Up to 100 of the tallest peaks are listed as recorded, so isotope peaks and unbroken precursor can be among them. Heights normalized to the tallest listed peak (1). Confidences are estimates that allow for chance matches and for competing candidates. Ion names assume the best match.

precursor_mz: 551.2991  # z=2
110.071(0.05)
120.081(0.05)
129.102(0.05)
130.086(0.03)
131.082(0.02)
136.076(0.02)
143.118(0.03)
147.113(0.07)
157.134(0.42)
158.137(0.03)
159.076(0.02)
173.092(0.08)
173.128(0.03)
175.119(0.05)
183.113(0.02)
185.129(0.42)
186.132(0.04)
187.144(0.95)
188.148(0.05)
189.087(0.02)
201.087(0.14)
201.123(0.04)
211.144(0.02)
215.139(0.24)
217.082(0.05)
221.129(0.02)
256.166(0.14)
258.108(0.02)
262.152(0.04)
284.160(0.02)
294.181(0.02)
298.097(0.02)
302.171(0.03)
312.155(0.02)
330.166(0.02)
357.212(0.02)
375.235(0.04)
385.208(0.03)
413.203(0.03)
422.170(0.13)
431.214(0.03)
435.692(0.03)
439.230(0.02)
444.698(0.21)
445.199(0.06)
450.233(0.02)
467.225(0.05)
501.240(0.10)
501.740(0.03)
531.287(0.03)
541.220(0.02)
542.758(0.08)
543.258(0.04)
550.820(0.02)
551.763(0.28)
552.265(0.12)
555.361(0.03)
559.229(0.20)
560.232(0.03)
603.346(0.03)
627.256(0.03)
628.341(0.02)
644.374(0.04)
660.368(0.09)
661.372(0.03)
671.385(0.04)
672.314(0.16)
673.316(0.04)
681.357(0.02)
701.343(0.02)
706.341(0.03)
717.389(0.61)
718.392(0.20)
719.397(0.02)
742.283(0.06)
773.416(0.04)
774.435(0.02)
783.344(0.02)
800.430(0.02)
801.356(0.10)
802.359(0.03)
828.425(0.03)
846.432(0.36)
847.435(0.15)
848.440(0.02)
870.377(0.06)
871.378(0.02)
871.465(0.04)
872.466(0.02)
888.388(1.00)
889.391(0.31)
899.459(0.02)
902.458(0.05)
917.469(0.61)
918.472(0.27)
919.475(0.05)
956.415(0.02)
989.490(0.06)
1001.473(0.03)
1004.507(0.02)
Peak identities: y1 +R 175.119 | y2 +S 262.152 | y3 +L 375.235 | y5 +S(+27.99)I 603.346 | y6 +G 660.368 | y7 +G 717.389 | y8 +E 846.432 | y9 +A 917.469 | b2 +AL 185.129 | b3 +A 256.166 | b4 +E 385.208 | y8-H2O 828.425 | y9-H2O 899.459 | y9-H2O++ 450.233 | a2 157.134 | a4 357.212 | AEG internal 258.108 | a2 M+1 158.137 | b2 M+1 186.132 | y6 M+1 661.372 | y7 M+1 718.392 | y7 M+2 719.397 | y8 M+1 847.435 | y8 M+2 848.440 | y9 M+1 918.472 | y9 M+2 919.475
Peptide call: ALAEGGS(+27.99)ILSR
Confidence: high, 90%
Modifications: formylation on S7
Calculated mass: 1100.5826 Da
Precursor mass error: +1.0 ppm
Share of listed intensity explained: 39%
Cleavages seen: 8 of 10
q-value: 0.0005
Protein match: Laminin subunit beta-2 (LAMB2, P55268)
Protein positions: 1466-1476
Species: Homo sapiens
Observed mass: 1100.584 Da
Order not fixed by the main ion series: A1-L2, S7-I8

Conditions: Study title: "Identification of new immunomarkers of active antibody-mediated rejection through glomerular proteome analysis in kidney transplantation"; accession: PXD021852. Taxonomy: Homo sapiens. Recorded for this sample: material: laser-microdissected glomeruli from FFPE kidney allograft biopsy. Protease: trypsin. The experiment used Orbitrap Fusion Lumos as its mass spectrometer.